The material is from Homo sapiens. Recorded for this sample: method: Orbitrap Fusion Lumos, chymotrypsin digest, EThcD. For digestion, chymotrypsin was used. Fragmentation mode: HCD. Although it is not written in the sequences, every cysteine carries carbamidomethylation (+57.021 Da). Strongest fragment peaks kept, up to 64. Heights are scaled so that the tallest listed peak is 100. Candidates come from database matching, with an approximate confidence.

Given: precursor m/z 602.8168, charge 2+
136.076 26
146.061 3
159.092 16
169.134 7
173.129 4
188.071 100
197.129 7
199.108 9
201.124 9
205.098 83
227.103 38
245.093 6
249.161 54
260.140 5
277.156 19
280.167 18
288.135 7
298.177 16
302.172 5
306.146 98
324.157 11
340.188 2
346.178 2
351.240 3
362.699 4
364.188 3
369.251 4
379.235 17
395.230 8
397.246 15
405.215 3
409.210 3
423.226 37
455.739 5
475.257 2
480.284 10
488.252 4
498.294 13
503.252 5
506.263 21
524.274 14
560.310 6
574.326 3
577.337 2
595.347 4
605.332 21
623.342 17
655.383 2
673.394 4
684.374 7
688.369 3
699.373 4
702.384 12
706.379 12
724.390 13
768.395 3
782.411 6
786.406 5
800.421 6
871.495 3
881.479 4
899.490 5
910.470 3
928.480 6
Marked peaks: Y immonium (136.08) | W immonium (159.09) | internal PV-28 (169.13) | internal VT-28 (173.13) | internal PV (197.13) | internal PE-28 (199.11) | internal VT (201.12) | y1 (205.10) | internal PE (227.10) | a2 (249.16) | b2 (277.16) | internal PVT-18 (280.17) | y2-18 (288.14) | internal PVT (298.18) | internal TVT (302.17) | y2 (306.15) | internal PEP (324.16) | internal LPE (340.19) | internal PVTV (397.25) | y3 (405.22) | internal PEPV (423.23) | a4 (475.26) | y4-18 (488.25) | internal PVTVT (498.29) | b4 (503.25) | y4 (506.26) | internal PEPVT (524.27) | y5 (605.33) | internal PEPVTV (623.34) | y6-18 (684.37) | b6 (699.37) | y6 (702.38) | b7-18 (782.41) | b7 (800.42) | a8 (871.50) | b8-18 (881.48) | b8 (899.49) | y8-18 (910.47) | y8 (928.48)
Top candidate: YLPEPVTVTW
Posterior probability: 0.99
PTMs: none; Molecular formula: C59H85N11O16; Calculated monoisotopic mass: 1203.6176 Da; Precursor error: +1.2 ppm; Bonds covered: 7 of 9; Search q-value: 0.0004; Residues the ladder does not order: Y1-L2, P3-E4